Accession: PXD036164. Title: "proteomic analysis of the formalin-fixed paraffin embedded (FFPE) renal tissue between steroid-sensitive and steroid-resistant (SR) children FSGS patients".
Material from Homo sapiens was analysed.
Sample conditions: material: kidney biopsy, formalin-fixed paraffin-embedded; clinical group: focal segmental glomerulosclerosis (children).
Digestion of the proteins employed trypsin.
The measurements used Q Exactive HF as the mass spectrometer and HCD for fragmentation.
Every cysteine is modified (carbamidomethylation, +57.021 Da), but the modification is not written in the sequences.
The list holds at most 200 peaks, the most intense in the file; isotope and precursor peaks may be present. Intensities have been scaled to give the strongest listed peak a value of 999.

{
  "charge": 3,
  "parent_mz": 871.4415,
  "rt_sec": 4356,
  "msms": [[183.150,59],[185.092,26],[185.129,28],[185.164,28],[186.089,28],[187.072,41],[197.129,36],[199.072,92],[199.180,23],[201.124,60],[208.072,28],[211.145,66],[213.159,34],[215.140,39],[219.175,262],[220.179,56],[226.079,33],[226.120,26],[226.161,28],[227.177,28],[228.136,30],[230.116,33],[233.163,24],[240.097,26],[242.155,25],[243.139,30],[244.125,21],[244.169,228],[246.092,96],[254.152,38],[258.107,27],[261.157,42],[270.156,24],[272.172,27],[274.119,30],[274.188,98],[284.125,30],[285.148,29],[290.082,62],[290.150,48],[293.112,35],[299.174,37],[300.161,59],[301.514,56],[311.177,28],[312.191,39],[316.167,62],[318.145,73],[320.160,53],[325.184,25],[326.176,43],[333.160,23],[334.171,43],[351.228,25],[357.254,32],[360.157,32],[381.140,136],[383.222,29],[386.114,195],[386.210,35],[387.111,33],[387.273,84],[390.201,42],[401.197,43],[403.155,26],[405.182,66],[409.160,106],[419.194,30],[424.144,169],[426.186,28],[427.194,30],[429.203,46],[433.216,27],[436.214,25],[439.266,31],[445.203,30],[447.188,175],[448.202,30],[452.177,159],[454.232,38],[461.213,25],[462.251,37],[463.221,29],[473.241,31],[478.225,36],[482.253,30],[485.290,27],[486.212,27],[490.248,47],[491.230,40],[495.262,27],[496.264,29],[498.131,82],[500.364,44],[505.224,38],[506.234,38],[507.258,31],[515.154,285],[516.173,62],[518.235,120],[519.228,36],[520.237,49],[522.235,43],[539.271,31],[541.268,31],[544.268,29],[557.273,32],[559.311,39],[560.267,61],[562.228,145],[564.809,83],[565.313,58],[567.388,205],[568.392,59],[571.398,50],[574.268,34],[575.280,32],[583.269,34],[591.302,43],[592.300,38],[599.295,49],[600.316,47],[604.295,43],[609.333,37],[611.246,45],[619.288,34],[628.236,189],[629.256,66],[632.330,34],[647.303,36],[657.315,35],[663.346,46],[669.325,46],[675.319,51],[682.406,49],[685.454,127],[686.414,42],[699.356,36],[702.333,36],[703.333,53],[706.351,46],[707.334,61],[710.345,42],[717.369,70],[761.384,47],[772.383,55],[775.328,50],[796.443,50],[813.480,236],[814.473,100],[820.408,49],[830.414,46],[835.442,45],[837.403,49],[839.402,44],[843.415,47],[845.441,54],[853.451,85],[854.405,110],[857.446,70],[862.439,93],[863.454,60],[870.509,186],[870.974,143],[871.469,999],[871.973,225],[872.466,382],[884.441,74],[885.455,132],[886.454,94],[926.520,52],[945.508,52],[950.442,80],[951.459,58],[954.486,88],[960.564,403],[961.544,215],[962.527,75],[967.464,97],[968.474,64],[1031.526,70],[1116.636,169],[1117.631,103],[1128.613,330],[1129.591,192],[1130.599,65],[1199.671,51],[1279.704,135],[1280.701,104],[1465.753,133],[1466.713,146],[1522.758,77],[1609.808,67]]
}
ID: MNYIGQFLPGYEAPAFMDPLLPK
Chance of being right: 90%
PTMs: none; Calculated mass: 2611.2855 Da; Intensity explained: 13%; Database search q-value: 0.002; Species: Homo sapiens; Residues the ladder does not order: M1-N2, G5-F7, P9-E12, P14-M17, P19-L20, P22-K23
Interpreted peaks: 244.169 y2 +PK | 357.254 y3 +L | 567.388 y5 +PL | 682.406 y6 +D | 1128.613 y10 | 564.809 y10^2 | 1199.671 y11 +A | 246.092 b2 +MN | 409.160 b3 +Y | 522.235 b4 +I | 854.405 b7 +GQF | 967.464 b8 +L | 796.443 y7-NH3 | 562.228 b5-NH3 | 950.442 b8-NH3 | 565.313 y10^2 M+1 | 568.392 y5 M+1 | 968.474 b8 M+1